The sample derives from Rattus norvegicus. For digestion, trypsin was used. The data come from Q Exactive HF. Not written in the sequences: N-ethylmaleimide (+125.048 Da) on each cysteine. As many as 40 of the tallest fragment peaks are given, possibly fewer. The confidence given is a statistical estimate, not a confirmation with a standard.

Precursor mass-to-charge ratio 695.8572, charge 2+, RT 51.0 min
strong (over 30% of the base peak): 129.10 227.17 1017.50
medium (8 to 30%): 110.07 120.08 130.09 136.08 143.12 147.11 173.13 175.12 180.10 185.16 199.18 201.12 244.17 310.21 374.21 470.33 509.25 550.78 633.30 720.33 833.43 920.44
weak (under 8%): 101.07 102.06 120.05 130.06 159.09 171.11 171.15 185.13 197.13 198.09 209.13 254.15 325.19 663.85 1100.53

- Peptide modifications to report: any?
  Reportable modification: yes; oxidation on M3.

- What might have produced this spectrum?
  ILM(+15.99)PSLSPTMER
Match confidence: 99%
Close rivals: none found

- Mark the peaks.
  175.12 is y1 | 633.30 is y5 | 720.33 is y6 | 833.43 is y7 | 920.44 is y8 | 1017.50 is y9 | 509.25 is y9 2+ | 227.17 is b2 | 374.21 is b3 | 1100.53 is y10-CH4SO | 310.21 is b3-CH4SO | 199.18 is a2 | 173.13 is internal SL-CO | 201.12 is internal SL | 102.06 is immonium E

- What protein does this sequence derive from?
  Dihydrolipoamide acetyltransferase component of pyruvate dehydrogenase complex (LOC311254, A6HNQ4), residues 59 to 70 (other genes whose proteins hold it: 1).